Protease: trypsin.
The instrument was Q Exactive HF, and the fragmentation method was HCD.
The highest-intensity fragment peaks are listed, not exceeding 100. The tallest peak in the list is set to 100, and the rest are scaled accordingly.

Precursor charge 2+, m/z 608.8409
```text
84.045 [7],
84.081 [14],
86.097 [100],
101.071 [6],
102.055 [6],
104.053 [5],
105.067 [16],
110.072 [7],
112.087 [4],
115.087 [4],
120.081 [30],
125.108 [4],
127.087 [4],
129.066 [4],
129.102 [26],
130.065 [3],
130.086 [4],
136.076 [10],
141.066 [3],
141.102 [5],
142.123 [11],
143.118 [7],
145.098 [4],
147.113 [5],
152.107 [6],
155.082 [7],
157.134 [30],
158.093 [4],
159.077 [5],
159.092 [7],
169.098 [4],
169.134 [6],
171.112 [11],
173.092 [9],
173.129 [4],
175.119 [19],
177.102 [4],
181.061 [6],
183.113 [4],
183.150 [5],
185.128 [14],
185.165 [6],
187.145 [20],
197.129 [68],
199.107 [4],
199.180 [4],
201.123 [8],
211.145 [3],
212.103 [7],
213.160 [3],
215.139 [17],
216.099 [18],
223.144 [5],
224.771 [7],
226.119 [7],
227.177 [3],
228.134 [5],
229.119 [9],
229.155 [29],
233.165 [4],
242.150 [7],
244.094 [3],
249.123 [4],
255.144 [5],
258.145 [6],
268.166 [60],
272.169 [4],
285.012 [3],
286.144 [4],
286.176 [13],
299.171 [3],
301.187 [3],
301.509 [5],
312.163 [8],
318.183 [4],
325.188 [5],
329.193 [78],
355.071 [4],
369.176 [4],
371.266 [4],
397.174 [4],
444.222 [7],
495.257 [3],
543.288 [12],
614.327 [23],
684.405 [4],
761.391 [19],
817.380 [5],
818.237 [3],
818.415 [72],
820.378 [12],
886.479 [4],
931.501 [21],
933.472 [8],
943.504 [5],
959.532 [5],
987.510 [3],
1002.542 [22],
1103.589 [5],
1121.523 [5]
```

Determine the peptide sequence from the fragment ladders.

Neutral mass 1215.667 Da (precursor m/z 608.8409, 2+).

From the C-terminus, the y series, with water plus one proton (19.018) as its origin:
y1 175.119: +156.101 = R
y2 272.169: +97.050 = P
y3 329.193: +57.024 = G
y4 444.222: +115.029 = D
y5 543.288: +99.066 = V
y6 614.327: +71.039 = A
y7 761.391: +147.064 = F
y8 818.415: +57.024 = G
y9 931.501: +113.086 = L/I
y10 1002.542: +71.041 = A
y11 1103.589: +101.047 = T
Mass difference, last y ion to MH+: 113.09 = L/I

b series, N-terminal residue first, counted from a proton (1.007):
b2 215.139: +214.132 = a gap that may be L/I + T (this step gives no order)
b3 286.176: +71.037 = A

The peptide comes out as LTALGFAVDGPR, calculated mass 1215.661 Da. Note that the steps do not separate L from I.

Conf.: very high, 99%
Fragment annotation:
Imm-L/I	86.10
y(3)	329.19
y(8)	818.42
b(2)-H2O	197.13
b(3)-H2O	268.17
AL-CO internal	157.13
Imm-F	120.08
y(6)	614.33
y(10)	1002.54
y(9)	931.50
a(2)	187.15
y(7)	761.39
y(1)	175.12
b(2)	215.14
AL internal	185.13
b(3)	286.18
y(5)	543.29
LG internal	171.11
TA internal	173.09
y(3)-NH3	312.16
ALG internal	242.15
GP internal	155.08
LG-CO internal	143.12
y(4)	444.22
y(11)	1103.59
y(2)-NH3	255.14
VDGP internal	369.18
y(2)	272.17
TA-CO internal	145.10
LGF internal	318.18
Imm-R-NH3	112.09
y(1)-NH3	158.09
GP-CO internal	127.09